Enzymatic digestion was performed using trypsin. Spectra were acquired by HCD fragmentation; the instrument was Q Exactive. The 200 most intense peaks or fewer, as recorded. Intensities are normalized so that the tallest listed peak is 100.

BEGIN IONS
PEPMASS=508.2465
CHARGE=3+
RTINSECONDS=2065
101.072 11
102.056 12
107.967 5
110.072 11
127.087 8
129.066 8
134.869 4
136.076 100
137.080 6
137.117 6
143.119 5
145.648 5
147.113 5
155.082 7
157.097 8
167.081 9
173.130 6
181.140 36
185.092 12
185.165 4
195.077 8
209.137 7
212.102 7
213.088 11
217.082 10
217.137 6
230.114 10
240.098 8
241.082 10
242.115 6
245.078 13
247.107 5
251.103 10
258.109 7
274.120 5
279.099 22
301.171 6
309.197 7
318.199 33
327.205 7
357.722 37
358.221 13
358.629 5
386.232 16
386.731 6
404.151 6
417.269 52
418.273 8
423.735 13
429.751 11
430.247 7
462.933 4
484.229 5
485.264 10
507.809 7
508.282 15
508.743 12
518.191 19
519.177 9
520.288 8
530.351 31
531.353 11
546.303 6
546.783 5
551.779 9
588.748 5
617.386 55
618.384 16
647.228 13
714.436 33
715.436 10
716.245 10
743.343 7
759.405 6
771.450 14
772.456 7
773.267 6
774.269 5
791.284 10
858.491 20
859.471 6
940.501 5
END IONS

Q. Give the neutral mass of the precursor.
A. 1521.718 Da, the result of (m/z minus 1.00728) times 3.

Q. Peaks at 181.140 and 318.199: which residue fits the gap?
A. Observed 137.059, residue mass 137.059, matched to histidine (H).

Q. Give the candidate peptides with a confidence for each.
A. QEYDESGPSIVHR(+6.02)
Chance of being right: 0.99
Other contenders: none close

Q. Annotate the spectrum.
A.
181.140,y_1
318.199,y_2
417.269,y_3
209.137,y_3^2
530.351,y_4
617.386,y_5
309.197,y_5^2
714.436,y_6
357.722,y_6^2
771.450,y_7
386.232,y_7^2
858.491,y_8
429.751,y_8^2
551.779,y_10^2
258.109,b_2
301.171,y_2-NH3
485.264,y_9-H2O^2
240.098,b_2-H2O
241.082,b_2-NH3
404.151,b_3-NH3
518.191,b_4-H2O
519.177,b_4-NH3
647.228,b_5-H2O
791.284,b_7-H2O
101.072,a_1
230.114,a_2
127.087,internal GP-CO
155.082,internal GP
157.097,internal PS-CO
167.081,internal PS-H2O
185.092,internal PS
217.082,internal ES
242.115,internal SGP
245.078,internal DE
251.103,internal YD-CO
279.099,internal YD
102.056,imm E
110.072,imm H
136.076,imm Y
137.080,imm Y M+1
358.221,y_6^2 M+1
386.731,y_7^2 M+1
418.273,y_3 M+1
531.353,y_4 M+1
618.384,y_5 M+1
715.436,y_6 M+1
772.456,y_7 M+1